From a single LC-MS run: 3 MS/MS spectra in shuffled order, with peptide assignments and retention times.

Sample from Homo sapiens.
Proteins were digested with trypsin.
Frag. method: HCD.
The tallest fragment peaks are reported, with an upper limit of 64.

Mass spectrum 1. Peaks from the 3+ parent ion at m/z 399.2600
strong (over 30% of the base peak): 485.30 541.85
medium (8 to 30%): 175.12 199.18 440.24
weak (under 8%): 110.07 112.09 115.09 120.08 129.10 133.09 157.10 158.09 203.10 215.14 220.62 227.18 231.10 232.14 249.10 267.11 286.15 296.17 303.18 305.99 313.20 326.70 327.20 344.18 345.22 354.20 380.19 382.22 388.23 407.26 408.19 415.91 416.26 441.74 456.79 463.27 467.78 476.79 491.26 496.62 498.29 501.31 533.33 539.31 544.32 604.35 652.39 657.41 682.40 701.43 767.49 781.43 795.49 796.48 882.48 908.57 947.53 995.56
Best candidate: ILGVRLQAGLR [99%]
Matched peaks: 175.12 [y(1)] | 345.22 [y(3)] | 416.26 [y(4)] | 544.32 [y(5)] | 657.41 [y(6)] | 407.26 [y(7) 2+] | 456.79 [y(8) 2+] | 485.30 [y(9) 2+] | 541.85 [y(10) 2+] | 227.18 [b(2)] | 908.57 [b(9)] | 158.09 [y(1)-NH3] | 796.48 [y(7)-NH3] | 476.79 [y(9)-NH3 2+] | 533.33 [y(10)-NH3 2+] | 199.18 [a(2)] | 129.10 [GV-CO internal] | 157.10 [GV internal] | 313.20 [GVR internal] | 112.09 [imm(R-NH3)]
RT: 43.7 min

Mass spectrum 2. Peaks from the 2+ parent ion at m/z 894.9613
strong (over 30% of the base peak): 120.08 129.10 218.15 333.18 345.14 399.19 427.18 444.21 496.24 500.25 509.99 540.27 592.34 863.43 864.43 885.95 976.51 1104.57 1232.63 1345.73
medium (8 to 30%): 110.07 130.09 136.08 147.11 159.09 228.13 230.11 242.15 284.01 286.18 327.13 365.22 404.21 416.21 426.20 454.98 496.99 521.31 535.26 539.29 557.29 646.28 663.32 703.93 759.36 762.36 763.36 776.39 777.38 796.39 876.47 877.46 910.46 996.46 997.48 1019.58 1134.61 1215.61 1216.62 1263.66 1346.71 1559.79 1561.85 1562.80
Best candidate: QTDVLQQLSIQMAN[+0.9840]AK [99%]
Matched peaks: 147.11 [y(1)] | 218.15 [y(2)] | 333.18 [y(3)] | 404.21 [y(4)] | 535.26 [y(5)] | 663.32 [y(6)] | 776.39 [y(7)] | 863.43 [y(8)] | 976.51 [y(9)] | 1104.57 [y(10)] | 1232.63 [y(11)] | 1345.73 [y(12)] | 1559.79 [y(14)] | 230.11 [b(2)] | 345.14 [b(3)] | 444.21 [b(4)] | 557.29 [b(5)] | 129.10 [y(1)-H2O] | 130.09 [y(1)-NH3] | 646.28 [y(6)-NH3] | 759.36 [y(7)-NH3] | 1215.61 [y(11)-NH3] | 327.13 [b(3)-H2O] | 426.20 [b(4)-H2O] | 427.18 [b(4)-NH3] | 539.29 [b(5)-H2O] | 540.27 [b(5)-NH3] | 796.39 [b(7)-NH3] | 416.21 [a(4)] | 885.95 [parent-H2O 2+] | 242.15 [LQ internal] | 1216.62 [y(11)-NH3 iso1]
RT: 51.8 min

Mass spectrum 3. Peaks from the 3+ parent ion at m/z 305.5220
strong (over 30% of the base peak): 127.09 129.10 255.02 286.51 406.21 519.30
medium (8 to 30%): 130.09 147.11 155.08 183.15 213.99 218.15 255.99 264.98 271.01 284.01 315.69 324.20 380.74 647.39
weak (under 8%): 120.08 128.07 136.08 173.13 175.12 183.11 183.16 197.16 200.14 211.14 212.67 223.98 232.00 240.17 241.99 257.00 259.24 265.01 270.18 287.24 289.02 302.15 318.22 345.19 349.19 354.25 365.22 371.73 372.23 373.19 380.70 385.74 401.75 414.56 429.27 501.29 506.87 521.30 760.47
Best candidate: GPIKLGMAK [99%]
Matched peaks: 147.11 [y(1)] | 218.15 [y(2)] | 349.19 [y(3)] | 406.21 [y(4)] | 519.30 [y(5)] | 647.39 [y(6)] | 324.20 [y(6) 2+] | 760.47 [y(7)] | 380.74 [y(7) 2+] | 429.27 [y(8) 2+] | 286.51 [y(8) 3+] | 155.08 [b(2)] | 129.10 [y(1)-H2O] | 130.09 [y(1)-NH3] | 200.14 [y(2)-H2O] | 315.69 [y(6)-NH3 2+] | 372.23 [y(7)-NH3 2+] | 127.09 [a(2)] | 240.17 [a(3)] | 183.15 [PI-CO internal] | 211.14 [PI internal] | 302.15 [LGM internal] | 373.19 [LGMA internal]
RT: 35.5 min